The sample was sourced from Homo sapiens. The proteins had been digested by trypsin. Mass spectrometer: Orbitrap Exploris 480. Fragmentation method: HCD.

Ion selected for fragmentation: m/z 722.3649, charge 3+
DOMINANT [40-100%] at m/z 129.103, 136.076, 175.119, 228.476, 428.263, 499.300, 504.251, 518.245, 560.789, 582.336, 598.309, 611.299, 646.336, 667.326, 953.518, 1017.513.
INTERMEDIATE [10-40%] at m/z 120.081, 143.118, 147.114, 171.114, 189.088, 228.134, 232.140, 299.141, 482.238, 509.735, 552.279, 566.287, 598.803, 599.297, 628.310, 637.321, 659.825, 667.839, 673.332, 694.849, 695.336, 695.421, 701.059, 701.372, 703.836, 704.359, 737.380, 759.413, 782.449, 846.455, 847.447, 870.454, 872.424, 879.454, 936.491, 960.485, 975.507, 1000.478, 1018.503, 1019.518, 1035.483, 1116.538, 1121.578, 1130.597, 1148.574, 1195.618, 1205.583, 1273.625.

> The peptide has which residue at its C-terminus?
R = arginine.

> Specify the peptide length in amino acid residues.
Residue count: 19.

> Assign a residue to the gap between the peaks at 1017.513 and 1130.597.
Gap 113.084: leucine or isoleucine (L/I), residue mass 113.084.

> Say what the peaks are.
Y immonium (136.076), LG-CO internal (143.118), LG internal (171.114), y1 (175.119), a2 (189.088), y2 (232.140), y4 (428.263), y5 (499.300), b8-NH3(2+) (509.735), b8(2+) (518.245), y6-CH4SO (582.336), y6 (646.336), b12-NH3(2+) (695.336), y7-CH4SO (695.421), b12(2+) (703.836), y13(2+) (704.359), y7 (759.413), y8-CH4SO (782.449), y8 (846.455), b7 (872.424), y10-CH4SO (953.518), y9 (960.485), y10-NH3 (1000.478), y10 (1017.513), b8 (1035.483), y11 (1130.597), b9 (1148.574), b10 (1205.583)

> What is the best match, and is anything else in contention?
TDKQRENYLGNSLM(ox)APVGR
Certainty: secure, 99%

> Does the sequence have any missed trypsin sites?
2, namely after K3 and R5.